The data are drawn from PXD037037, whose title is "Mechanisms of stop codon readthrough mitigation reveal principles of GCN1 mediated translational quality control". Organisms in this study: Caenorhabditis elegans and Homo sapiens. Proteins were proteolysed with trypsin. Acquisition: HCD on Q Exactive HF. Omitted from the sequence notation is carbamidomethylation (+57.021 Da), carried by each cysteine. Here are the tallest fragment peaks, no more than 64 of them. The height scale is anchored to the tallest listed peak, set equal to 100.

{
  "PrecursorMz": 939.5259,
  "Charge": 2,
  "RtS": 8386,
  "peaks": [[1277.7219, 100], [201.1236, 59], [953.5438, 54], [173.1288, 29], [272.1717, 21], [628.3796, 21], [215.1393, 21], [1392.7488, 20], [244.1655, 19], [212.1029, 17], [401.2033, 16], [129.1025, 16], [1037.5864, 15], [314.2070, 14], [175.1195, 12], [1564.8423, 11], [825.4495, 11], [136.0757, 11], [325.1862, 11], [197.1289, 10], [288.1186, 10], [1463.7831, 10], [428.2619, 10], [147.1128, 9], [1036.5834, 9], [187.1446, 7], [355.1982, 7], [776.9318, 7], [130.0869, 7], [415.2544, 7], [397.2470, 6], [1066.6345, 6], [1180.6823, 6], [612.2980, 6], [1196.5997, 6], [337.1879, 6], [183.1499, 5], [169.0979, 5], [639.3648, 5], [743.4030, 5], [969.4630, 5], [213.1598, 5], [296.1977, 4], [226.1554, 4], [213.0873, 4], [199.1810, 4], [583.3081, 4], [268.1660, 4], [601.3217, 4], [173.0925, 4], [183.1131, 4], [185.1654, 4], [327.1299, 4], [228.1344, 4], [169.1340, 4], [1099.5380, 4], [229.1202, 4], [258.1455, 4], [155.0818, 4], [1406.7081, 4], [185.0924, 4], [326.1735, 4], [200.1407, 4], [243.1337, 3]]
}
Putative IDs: {"TVITADPNLPIDTVGVPR": "very high, 99%"}
Mass error: +6.1 ppm
Bonds covered: 13 of 17
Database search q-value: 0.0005
Organism: Caenorhabditis elegans
Measured neutral mass: 1877.037 Da
Order not shown by the fragments: T1-V2, P10-I11, T13-V14, G15-V16
Interpreted peaks:
155.0818: internal-TA-H2O
169.1340: internal-VP-CO
173.0925: internal-TA
173.1288: a2
175.1195: y1
183.1131: b2-H2O
185.0924: internal-DP-CO
185.1654: internal-VI-CO
187.1446: internal-IT-CO
197.1289: internal-VP
200.1407: internal-NL-CO
201.1236: b2
212.1029: internal-PN
213.0873: internal-DP
213.1598: internal-VI
215.1393: internal-IT
228.1344: internal-NL
229.1202: internal-ID
258.1455: internal-TVG
272.1717: y2
288.1186: internal-TAD
296.1977: b3-H2O
314.2070: b3
325.1862: internal-PNL
326.1735: internal-PID
327.1299: internal-DPN
397.2470: b4-H2O
401.2033: internal-ITAD
415.2544: b4
428.2619: y4
583.3081: b6-H2O
601.3217: b6
628.3796: y6
639.3648: y12²⁺
743.4030: y7
953.5438: y9
1066.6345: y10
1180.6823: y11
1277.7219: y12
1392.7488: y13
1463.7831: y14
1564.8423: y15